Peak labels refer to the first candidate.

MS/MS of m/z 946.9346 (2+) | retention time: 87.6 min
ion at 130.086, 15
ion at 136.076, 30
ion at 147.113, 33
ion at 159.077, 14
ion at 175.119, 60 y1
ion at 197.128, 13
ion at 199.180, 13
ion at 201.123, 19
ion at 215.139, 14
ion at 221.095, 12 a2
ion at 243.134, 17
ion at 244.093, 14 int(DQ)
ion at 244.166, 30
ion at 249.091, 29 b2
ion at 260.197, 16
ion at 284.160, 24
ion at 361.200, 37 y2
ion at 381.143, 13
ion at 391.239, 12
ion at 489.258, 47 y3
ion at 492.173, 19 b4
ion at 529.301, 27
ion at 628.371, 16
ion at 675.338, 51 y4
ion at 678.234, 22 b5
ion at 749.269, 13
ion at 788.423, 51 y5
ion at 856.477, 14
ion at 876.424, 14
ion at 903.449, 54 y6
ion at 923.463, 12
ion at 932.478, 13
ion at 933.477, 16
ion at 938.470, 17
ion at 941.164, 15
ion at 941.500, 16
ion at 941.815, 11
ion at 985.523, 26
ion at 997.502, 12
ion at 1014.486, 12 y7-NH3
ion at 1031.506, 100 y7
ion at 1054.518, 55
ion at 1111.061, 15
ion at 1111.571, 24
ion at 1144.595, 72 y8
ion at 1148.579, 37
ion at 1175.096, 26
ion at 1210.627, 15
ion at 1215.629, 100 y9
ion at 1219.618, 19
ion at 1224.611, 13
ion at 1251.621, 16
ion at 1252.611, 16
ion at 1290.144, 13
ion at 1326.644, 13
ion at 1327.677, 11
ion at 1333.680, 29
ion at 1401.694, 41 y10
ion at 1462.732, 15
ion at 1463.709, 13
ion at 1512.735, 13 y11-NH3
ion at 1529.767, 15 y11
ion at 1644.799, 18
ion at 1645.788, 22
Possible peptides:
1. M(ox)TDQE(cam)AIQDLWQWR: 90%
Modifications: oxidation on M1 and carbamidomethylation on E5 | Formula: C82H121N23O27S | Matched intensity: 47% | Bonds covered: 12 of 13 | Organism: Homo sapiens | Observed mass: 1891.855 Da

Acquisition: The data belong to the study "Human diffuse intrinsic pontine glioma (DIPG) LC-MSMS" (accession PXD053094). Sample species: Homo sapiens. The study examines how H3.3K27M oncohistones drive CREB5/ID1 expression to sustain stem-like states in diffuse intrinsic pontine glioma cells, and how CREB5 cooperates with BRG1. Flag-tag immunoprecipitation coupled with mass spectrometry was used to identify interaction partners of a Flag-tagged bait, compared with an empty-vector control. Recorded for this sample: material: anti-Flag immunoprecipitate from whole-cell lysate; extract: Flag affinity pull-down, SDS-PAGE gel bands. Digestion enzyme: trypsin. Instrument: Q Exactive HF; fragmentation: HCD.